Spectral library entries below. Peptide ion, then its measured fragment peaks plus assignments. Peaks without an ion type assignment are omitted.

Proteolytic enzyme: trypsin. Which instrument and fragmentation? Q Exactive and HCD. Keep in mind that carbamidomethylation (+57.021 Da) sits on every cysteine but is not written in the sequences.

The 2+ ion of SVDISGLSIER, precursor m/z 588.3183
[761.417,100.0] [y7]
[159.113,96.7] [a2]
[302.135,69.7] [b3]
[989.525,68.9] [y9]
[86.097,44.4] [L/I immonium]
[187.108,41.9] [b2]
[674.382,37.1] [y6]
[201.123,33.5] [internal-IS]
[874.499,22.7] [y8]
[175.119,19.7] [y1]
[504.277,18.9] [y4]
[387.224,10.4] [a4]
[229.118,8.3] [internal-DI]
[617.363,6.1] [y5]
[84.045,6.0] [E-H2O immonium]
[415.218,5.7] [b4]
[316.150,5.0] [internal-DIS]
[102.055,3.9] [E immonium]
Conf.: 0.99

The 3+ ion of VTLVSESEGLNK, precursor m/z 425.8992
[201.123,100.0] [b2]
[173.128,51.5] [a2]
[431.260,41.2] [y4]
[102.055,40.6] [E immonium]
[129.102,34.8] [y1-H2O]
[296.196,25.8] [b3-H2O]
[147.112,24.0] [y1]
[261.155,22.3] [y2]
[647.334,21.8] [y6]
[560.302,15.2] [y5]
[183.113,11.8] [b2-H2O]
[130.087,10.8] [y1-NH3]
[314.208,10.7] [b3]
[243.146,9.7] [y2-H2O]
[863.404,7.7] [y8]
[413.277,7.3] [b4]
[845.404,7.0] [y8-H2O]
Conf.: 0.99

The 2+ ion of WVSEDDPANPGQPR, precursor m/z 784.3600
[258.160,100.0] [a2]
[1282.563,94.7] [y12]
[554.305,88.3] [y5]
[836.437,81.8] [y8]
[272.172,40.3] [y2]
[286.155,36.0] [b2]
[175.119,19.5] [y1]
[159.091,18.6] [W immonium]
[951.468,18.5] [y9]
[1066.489,16.6] [y10]
[1195.537,15.1] [y11]
[668.341,13.5] [y6]
[732.289,9.8] [b6]
[447.134,9.0] [internal-SEDD]
[373.186,8.2] [b3]
[283.140,7.9] [internal-PAN]
[1014.423,7.1] [b9]
[217.082,7.0] [internal-SE]
[400.229,3.9] [y3]
[169.097,3.5] [internal-PA]
Conf.: 0.99

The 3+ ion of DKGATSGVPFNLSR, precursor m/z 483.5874
[733.398,100.0] [y6]
[367.203,86.7] [y6^2+]
[489.278,48.6] [y4]
[636.345,43.4] [y5]
[617.288,38.2] [b7]
[175.119,23.5] [y1]
[716.358,20.8] [b8]
[245.127,19.1] [y2-NH3]
[120.081,16.1] [F immonium]
[599.279,11.8] [b7-H2O]
[375.236,7.3] [y3]
[158.092,6.4] [y1-NH3]
[262.150,6.4] [y2]
[698.347,6.0] [b8-H2O]
[473.235,5.5] [b5]
[358.690,5.3] [y6-NH3^2+]
[472.254,5.0] [y4-NH3]
[257.162,4.7] [internal-KGA]
[455.221,4.1] [b5-H2O]
Conf.: 0.98